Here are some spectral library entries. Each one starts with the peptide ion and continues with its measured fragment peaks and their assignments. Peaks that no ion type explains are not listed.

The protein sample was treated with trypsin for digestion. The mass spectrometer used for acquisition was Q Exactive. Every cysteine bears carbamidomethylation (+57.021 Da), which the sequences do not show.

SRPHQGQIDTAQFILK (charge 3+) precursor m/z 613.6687
{478.253, 100} (b4),
{120.081, 93} (immonium F),
{791.390, 92} (b7),
{763.390, 90} (a7),
{663.331, 84} (b6),
{101.069, 71} (immonium Q),
{147.113, 57} (y1),
{1319.639, 56} (b12),
{1102.537, 54} (b10-18),
{606.307, 46} (b5),
{129.103, 44} (y1-18),
{227.114, 43} (b2-17),
{130.086, 40} (y1-17),
{244.142, 40} (b2),
{110.072, 38} (immonium H),
{596.296, 35} (b11(2+)),
{260.196, 28} (y2),
{1302.604, 28} (b12-17),
{1019.512, 25} (b9),
{239.629, 22} (b4(2+)),
{1174.554, 18} (b11-17),
{200.103, 18} (internal AQ),
{387.686, 14} (b7-17(2+)),
{935.514, 14} (y8),
{520.347, 14} (y4),
{587.287, 12} (b11-18(2+)),
{450.256, 12} (a4),
{560.779, 8} (b10(2+)),
{235.119, 7} (internal PH),
{460.251, 7} (internal AQFI)
Assignment confidence: near certain, 99%

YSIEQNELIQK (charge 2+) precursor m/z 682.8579
{136.076, 100} (immonium Y),
{1001.529, 89} (y8),
{872.486, 49} (y7),
{744.426, 49} (y6),
{223.108, 44} (a2),
{251.103, 37} (b2),
{855.459, 37} (y7-17),
{258.145, 33} (y2-17),
{388.256, 33} (y3),
{1114.614, 29} (y9),
{1201.643, 29} (y10),
{357.177, 26} (internal NEL),
{501.341, 26} (y4),
{275.171, 25} (y2),
{173.129, 22} (internal SI-28),
{346.177, 21} (b3-18),
{257.161, 19} (y2-18),
{129.103, 17} (y1-18),
{147.113, 17} (y1),
{983.526, 15} (y8-18),
{630.380, 13} (y5),
{243.134, 13} (internal IE),
{372.152, 13} (internal EQN),
{233.092, 13} (b2-18),
{244.093, 12} (internal NE),
{501.193, 12} (internal EQNE),
{201.124, 11} (internal SI),
{354.142, 11} (internal EQN-18),
{215.139, 11} (internal IE-28),
{485.236, 10} (internal IEQN),
{130.087, 9} (y1-17),
{242.151, 9} (internal IQ),
{854.476, 9} (y7-18),
{258.109, 6} (internal EQ),
{493.232, 6} (b4),
{470.264, 6} (internal NELI),
{101.072, 6} (immonium Q),
{243.110, 5} (internal QN),
{102.055, 4} (immonium E),
{240.099, 4} (internal EQ-18),
{465.236, 4} (a4)
Assignment confidence: near certain, 99%

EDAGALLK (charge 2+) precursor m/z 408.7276
{129.102, 100} (y1-18),
{147.113, 61} (y1),
{501.341, 49} (y5),
{260.197, 43} (y2),
{130.087, 39} (y1-17),
{242.150, 31} (internal GAL),
{355.126, 24} (b4-18),
{298.104, 20} (b3-18),
{227.067, 18} (b2-18),
{572.377, 17} (y6),
{200.103, 16} (internal AGA),
{102.056, 16} (a1),
{373.282, 13} (y3),
{444.321, 11} (y4),
{313.186, 11} (internal AGAL),
{217.082, 8} (a2),
{315.130, 8} (internal DAGA),
{244.093, 6} (internal DAG),
{242.186, 6} (y2-18),
{245.077, 5} (b2),
{355.234, 3} (internal GALL),
{426.161, 3} (b5-18)
Assignment confidence: near certain, 99%